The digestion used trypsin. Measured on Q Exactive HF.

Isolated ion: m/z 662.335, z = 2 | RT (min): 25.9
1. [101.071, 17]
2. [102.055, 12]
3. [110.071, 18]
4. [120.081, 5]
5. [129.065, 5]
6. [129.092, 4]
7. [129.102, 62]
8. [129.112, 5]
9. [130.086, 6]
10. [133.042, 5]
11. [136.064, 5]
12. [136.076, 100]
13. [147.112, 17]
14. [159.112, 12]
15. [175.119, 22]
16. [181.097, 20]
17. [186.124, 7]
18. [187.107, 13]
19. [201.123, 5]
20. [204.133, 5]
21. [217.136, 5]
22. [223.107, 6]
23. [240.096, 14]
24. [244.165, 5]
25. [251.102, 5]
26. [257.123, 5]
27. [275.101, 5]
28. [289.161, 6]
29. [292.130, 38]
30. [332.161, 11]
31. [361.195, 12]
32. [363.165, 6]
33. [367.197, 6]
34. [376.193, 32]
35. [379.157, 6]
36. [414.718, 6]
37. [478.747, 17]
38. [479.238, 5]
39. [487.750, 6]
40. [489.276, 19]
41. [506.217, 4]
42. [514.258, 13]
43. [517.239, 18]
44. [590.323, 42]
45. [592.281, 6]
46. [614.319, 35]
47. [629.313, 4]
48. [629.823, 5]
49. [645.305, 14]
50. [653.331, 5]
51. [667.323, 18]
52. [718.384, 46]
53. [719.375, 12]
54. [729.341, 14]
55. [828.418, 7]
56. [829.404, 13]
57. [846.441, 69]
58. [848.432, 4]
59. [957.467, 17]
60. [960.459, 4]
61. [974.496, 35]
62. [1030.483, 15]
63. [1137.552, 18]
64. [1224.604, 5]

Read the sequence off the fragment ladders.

The 2+ precursor at m/z 662.335 corresponds to a neutral mass of 1322.655 Da.

Take water plus a proton (19.018) as the start and read the y series from the C-terminus:
y1 175.119: +156.101 = R
y2 289.161: +114.042 = N
y3 376.193: +87.032 = S
y4 489.276: +113.083 = L/I
y5 590.323: +101.047 = T
y6 718.384: +128.061 = Q
y7 846.441: +128.057 = Q
y8 974.496: +128.055 = Q
y9 1137.552: +163.056 = Y
y10 1224.604: +87.052 = S
Intact peptide (MH+) less the final y ion: 99.06 = V

Peptide matched to the spectrum: VSYQQQTLSNR, computed mass 1322.658 Da. The ladders do not distinguish L from I.

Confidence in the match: high, 99%
Peak labels: 101.071 -> imm. Q | 129.112 -> imm. R | 136.076 -> imm. Y | 159.112 -> a2 | 175.119 -> y1 | 187.107 -> b2 | 201.123 -> int(LS) | 223.107 -> int(SY-CO) | 251.102 -> int(SY) | 257.123 -> int(QQ) | 289.161 -> y2 | 292.130 -> int(YQ) | 332.161 -> b3-H2O | 376.193 -> y3 | 379.157 -> int(SYQ) | 414.718 -> y7-H2O^2 | 478.747 -> y8-H2O^2 | 479.238 -> y8-NH3^2 | 487.750 -> y8^2 | 489.276 -> y4 | 590.323 -> y5 | 653.331 -> precursor-H2O^2 | 718.384 -> y6 | 829.404 -> y7-NH3 | 846.441 -> y7 | 957.467 -> y8-NH3 | 974.496 -> y8 | 1137.552 -> y9 | 1224.604 -> y10